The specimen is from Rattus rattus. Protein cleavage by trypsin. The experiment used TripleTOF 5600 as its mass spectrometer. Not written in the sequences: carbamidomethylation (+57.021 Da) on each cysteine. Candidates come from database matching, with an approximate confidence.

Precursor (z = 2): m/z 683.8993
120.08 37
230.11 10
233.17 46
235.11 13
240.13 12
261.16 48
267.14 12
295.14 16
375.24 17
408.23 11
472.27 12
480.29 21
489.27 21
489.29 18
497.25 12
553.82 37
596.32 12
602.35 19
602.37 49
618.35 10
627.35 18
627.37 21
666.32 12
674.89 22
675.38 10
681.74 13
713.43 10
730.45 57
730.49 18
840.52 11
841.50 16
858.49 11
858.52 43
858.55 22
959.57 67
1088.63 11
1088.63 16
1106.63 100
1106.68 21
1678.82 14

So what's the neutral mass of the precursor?
With 1.00728 as the proton mass, (m/z − 1.00728) × 2 = 1365.784 Da.

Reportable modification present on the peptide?
No, none to report.

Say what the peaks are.
120.08 = Imm-F | 230.11 = internal TQ | 233.17 = a2 | 261.16 = b2 | 295.14 = internal FF | 408.23 = b3 | 480.29 = y8^2 | 489.27 = y4 | 553.82 = y9^2 | 602.37 = y5 | 618.35 = y10-H2O^2 | 627.35 = y10^2 | 674.89 = precursor-H2O^2 | 675.38 = precursor-NH3^2 | 713.43 = y6-NH3 | 730.45 = y6 | 840.52 = y7-H2O | 841.50 = y7-NH3 | 858.52 = y7 | 959.57 = y8 | 1088.63 = y9-H2O | 1106.63 = y9

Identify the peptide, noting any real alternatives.
IFFTQKLNSLR
Match confidence: 0.99

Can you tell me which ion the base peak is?
m/z 1106.63 is labelled y9, which refers to the last 9 residues (FTQKLNSLR), charge 1+.

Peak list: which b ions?
b2 and b3.

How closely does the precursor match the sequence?
The calculated value is m/z 683.8957, and the resulting error is +5.2 ppm.

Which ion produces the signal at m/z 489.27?
At m/z 489.27: y4, corresponding to the last 4 residues (NSLR), charge 1+.